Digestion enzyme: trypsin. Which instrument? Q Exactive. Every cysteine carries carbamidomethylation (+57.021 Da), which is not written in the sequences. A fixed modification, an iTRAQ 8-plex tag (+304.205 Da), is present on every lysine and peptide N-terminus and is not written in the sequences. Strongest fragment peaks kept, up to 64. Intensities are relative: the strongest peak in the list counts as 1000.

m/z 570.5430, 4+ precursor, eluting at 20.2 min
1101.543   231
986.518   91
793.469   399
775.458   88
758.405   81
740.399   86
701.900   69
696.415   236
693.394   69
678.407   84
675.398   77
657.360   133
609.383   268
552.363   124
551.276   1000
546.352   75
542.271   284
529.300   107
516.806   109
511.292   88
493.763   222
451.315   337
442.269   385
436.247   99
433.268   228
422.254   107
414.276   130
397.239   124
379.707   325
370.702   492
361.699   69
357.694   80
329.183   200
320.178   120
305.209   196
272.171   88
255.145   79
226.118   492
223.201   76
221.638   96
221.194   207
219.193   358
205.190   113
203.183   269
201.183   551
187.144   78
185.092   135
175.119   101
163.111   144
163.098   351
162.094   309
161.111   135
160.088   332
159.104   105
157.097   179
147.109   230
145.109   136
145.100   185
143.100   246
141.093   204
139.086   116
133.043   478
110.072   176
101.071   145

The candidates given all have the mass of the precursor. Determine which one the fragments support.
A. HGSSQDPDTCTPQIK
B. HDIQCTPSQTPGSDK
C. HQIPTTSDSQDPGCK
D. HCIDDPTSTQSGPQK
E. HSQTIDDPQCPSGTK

It's E: HSQTIDDPQCPSGTK. Looking at matched b and y ions, we get 3 for A, 3 for B, 3 for C, 3 for D and 18 for E.

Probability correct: 99%
Fragment matches: 101.071: immonium Q, 110.072: immonium H, 133.043: immonium C(cam), 157.097: internal PS-CO, 185.092: internal PS, 221.638: b1^2+, 226.118: internal PQ, 305.209: whole tag, 320.178: b3-H2O^2+, 329.183: b3^2+, 370.702: b4-H2O^2+, 379.707: b4^2+, 397.239: y5^2+, 414.276: a1, 436.247: b5^2+, 442.269: b1, 451.315: y1, 493.763: b6^2+, 511.292: b2-H2O, 529.300: b2, 542.271: b7-H2O^2+, 551.276: b7^2+, 552.363: y2, 609.383: y3, 657.360: b3, 678.407: y4-H2O, 696.415: y4, 740.399: b4-H2O, 758.405: b4, 775.458: y5-H2O, 793.469: y5, 986.518: b6, 1101.543: b7